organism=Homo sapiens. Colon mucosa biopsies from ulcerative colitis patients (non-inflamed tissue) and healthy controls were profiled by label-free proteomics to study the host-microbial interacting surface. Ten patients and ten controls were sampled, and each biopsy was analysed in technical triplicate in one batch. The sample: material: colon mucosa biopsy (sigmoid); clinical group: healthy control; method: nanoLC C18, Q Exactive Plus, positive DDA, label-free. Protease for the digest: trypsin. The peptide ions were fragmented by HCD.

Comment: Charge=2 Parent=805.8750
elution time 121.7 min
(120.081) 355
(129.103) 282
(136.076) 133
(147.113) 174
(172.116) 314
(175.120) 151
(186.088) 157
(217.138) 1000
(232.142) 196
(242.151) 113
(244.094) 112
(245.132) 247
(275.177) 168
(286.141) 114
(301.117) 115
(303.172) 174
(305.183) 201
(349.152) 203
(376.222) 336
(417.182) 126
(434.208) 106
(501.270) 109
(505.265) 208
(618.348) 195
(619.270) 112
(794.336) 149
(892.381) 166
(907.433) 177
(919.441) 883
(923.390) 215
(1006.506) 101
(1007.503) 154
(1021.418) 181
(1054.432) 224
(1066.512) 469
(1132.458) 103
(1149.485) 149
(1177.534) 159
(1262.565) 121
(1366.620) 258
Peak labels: 120.081 = imm(F), 129.103 = y1-H2O, 147.113 = y1, 217.138 = a2, 244.094 = internal DQ, 245.132 = b2, 286.141 = internal LGD, 301.117 = internal GDQ, 305.183 = y3, 376.222 = y4, 417.182 = b4, 505.265 = y5, 618.348 = y6, 919.441 = y9, 1066.512 = y10, 1177.534 = y11-NH3, 1366.620 = y13
Possible sequences:
1. MLGDQFN[Deamidated]GELEASAK 99%
Modified residues: deamidation on N7
Calculated monoisotopic mass: 1609.7294 Da
Error: +3.8 ppm
Protein match: Bcl-2-like protein 15 (BCL2L15, Q5TBC7)
Residues: 59-73